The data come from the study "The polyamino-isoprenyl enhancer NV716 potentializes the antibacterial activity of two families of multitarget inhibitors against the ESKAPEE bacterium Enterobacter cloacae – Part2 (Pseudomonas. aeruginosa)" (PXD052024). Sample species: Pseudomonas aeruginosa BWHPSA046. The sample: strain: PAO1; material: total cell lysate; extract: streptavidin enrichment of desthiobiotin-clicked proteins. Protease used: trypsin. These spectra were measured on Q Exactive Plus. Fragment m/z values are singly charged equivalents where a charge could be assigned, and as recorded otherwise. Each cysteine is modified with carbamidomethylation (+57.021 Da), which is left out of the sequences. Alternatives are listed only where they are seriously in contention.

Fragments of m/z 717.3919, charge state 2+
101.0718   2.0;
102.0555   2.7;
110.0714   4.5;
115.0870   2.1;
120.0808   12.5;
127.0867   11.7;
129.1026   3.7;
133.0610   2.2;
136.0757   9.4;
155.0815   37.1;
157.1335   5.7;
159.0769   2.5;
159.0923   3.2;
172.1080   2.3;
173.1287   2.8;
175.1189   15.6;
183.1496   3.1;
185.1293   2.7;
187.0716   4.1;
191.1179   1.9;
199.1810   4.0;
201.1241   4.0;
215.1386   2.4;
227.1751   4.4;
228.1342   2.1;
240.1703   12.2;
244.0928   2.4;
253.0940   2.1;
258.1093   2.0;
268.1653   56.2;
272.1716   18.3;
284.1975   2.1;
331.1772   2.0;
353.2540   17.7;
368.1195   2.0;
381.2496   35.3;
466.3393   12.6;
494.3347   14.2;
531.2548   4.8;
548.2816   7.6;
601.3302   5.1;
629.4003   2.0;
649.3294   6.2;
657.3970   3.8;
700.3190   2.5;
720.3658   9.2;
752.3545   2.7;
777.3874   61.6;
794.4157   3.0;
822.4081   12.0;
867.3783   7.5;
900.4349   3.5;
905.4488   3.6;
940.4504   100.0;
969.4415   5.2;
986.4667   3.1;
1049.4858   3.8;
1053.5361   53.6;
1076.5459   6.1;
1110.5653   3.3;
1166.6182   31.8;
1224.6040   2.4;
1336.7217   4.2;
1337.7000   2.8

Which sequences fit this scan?
PGILLYGATPFER
Confidence: 99%
Alternatives: none

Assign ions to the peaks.
E immonium = 102.0555, F immonium = 120.0808, a(2) = 127.0867, Y immonium = 136.0757, b(2) = 155.0815, y(1) = 175.1189, internal IL-CO = 199.1810, internal IL = 227.1751, a(3) = 240.1703, b(3) = 268.1653, internal GIL = 284.1975, a(4) = 353.2540, b(4) = 381.2496, a(5) = 466.3393, b(5) = 494.3347, y(4)-NH3 = 531.2548, y(4) = 548.2816, a(6) = 629.4003, y(5) = 649.3294, b(6) = 657.3970, y(6) = 720.3658, y(7) = 777.3874, y(8) = 940.4504, y(9) = 1053.5361, y(10) = 1166.6182, y(12) = 1336.7217

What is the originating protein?
Alanine racemase, catabolic (dadX, Q9HTQ2), residues 209 to 221.

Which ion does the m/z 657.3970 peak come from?
The peak at m/z 657.3970 belongs to b(6), i.e. the first 6 residues (PGILLY), charge 1+.

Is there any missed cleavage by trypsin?
Zero missed sites.

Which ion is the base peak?
m/z 940.4504 represents y(8), namely the last 8 residues (YGATPFER), charge 1+.